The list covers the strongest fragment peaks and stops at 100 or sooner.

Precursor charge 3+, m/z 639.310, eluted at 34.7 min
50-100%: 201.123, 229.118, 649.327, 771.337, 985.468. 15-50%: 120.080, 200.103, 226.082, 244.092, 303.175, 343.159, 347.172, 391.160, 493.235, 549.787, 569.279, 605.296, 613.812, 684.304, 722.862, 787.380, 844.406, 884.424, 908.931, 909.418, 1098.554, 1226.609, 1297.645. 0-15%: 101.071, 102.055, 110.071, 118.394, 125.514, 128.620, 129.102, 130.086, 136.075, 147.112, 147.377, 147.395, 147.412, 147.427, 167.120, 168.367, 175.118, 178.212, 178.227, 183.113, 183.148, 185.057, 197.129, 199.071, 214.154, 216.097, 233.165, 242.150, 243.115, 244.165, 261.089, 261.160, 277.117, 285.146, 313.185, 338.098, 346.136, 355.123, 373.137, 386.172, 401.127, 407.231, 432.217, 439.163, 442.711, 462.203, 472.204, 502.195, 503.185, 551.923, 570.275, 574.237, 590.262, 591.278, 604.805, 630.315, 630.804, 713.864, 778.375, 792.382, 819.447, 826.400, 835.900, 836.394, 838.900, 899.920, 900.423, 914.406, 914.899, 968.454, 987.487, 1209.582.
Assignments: a2 201.12; y8 985.47; b2 229.12; y6 771.34; y11(2+) 649.33; y14(2+) 844.41; y12(2+) 722.86; y9 1098.55; EN internal 244.09; y7 884.42; y4 569.28; NEF internal 391.16; y10-NH3(2+) 605.30; y2 303.18; y15(2+) 13C 909.42; y8(2+) 493.24; y13(2+) 787.38; FAQ internal 347.17; y10 1226.61; b3 343.16; y5 684.30; y15(2+) 908.93; y11 1297.65; y10(2+) 613.81; immonium F 120.08; EN-H2O internal 226.08; AQ internal 200.10; EN-CO internal 216.10; immonium E 102.06; y1 175.12; y15-H2O(2+) 13C 900.42; y13-H2O(2+) 778.38; y6(2+) 386.17; y15-H2O(2+) 899.92; immonium Q 101.07; b4 472.20; y10-H2O(2+) 604.81; ENE-H2O internal 355.12; y4 13C 570.28; NEFA internal 462.20; ENE internal 373.14; y14-NH3(2+) 835.90; y3 432.22; QL-CO internal 214.15; y12-H2O(2+) 713.86; y10-NH3 1209.58; y7(2+) 442.71; y4(2+) 285.15; immonium H 110.07; EF internal 277.12; AQL internal 313.19; QL internal 242.15
Best candidate: VENEFAQLTLSDHEQR (prob. 99%)
PTMs: none | Molecular formula: C81H126N24O30 | Share of listed intensity explained: 83% | Bond coverage: 15 of 15 | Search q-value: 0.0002 | Neutral mass: 1914.908 Da | Order not shown by the fragments: none

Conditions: Experimental condition: run type: standard; material: synthetic tryptic peptide pool. For these measurements the instrument was Orbitrap Fusion ETD and fragmentation was done by HCD. Material: synthetic peptides.